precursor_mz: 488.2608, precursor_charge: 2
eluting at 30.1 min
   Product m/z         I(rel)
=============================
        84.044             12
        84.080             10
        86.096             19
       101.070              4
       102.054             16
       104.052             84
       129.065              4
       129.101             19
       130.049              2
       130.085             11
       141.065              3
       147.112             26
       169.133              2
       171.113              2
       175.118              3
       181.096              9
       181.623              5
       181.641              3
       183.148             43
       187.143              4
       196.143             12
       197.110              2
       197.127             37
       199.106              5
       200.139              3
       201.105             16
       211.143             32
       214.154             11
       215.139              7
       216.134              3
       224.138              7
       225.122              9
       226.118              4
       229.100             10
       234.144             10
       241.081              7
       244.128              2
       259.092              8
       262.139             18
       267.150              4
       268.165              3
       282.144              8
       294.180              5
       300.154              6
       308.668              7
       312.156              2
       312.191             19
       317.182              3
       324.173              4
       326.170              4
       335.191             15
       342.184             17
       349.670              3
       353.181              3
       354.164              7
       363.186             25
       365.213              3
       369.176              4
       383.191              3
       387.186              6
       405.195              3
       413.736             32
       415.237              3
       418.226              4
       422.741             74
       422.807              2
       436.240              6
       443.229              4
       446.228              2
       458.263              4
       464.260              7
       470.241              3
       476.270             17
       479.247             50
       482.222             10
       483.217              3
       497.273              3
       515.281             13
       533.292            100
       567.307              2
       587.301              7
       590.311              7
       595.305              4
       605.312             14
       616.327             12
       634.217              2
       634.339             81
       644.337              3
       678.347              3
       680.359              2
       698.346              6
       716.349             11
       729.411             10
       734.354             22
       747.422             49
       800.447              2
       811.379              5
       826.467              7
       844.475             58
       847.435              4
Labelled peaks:
147.112  y1
234.144  y2
335.191  y3
436.240  y4
533.292  y5
267.150  y5++
634.339  y6
747.422  y7
844.475  y8
422.741  y8++
229.100  b2
342.184  b3
443.229  b4
129.101  y1-H2O
130.085  y1-NH3
216.134  y2-H2O
317.182  y3-H2O
418.226  y4-H2O
515.281  y5-H2O
616.327  y6-H2O
308.668  y6-H2O++
729.411  y7-H2O
365.213  y7-H2O++
826.467  y8-H2O
413.736  y8-H2O++
324.173  b3-H2O
201.105  a2
415.237  a4
171.113  internal-TP-CO
181.096  internal-TP-H2O
183.148  internal-PL-CO
187.143  internal-LT-CO
197.127  internal-LT-H2O
199.106  internal-TP
211.143  internal-PL
215.139  internal-LT
282.144  internal-TPT-H2O
294.180  internal-PLT-H2O
300.154  internal-TPT
312.191  internal-PLT
387.186  internal-PTTS
84.080  imm. K-NH3
86.096  imm. L/I
104.052  imm. M
Top candidate: MPLTPTTSK
How sure: 0.99
Modifications: none | Error: -3.7 ppm | Explained intensity: 70% | Bonds covered: 8 of 8 | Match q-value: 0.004 | Precursor neutral mass: 974.507 Da | Peptide ends: one end was not made by the enzyme | Order not fixed by the main ion series: none

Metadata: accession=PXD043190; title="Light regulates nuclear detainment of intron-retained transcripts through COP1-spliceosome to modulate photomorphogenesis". Taxon: Arabidopsis thaliana. Experimental condition: genotype: DCS3 overexpression (HA tag); treatment: immunoprecipitation bait DCS3 (HA tag). Proteolysis was carried out with trypsin. Precursors were fragmented using HCD; instrument: Orbitrap Fusion.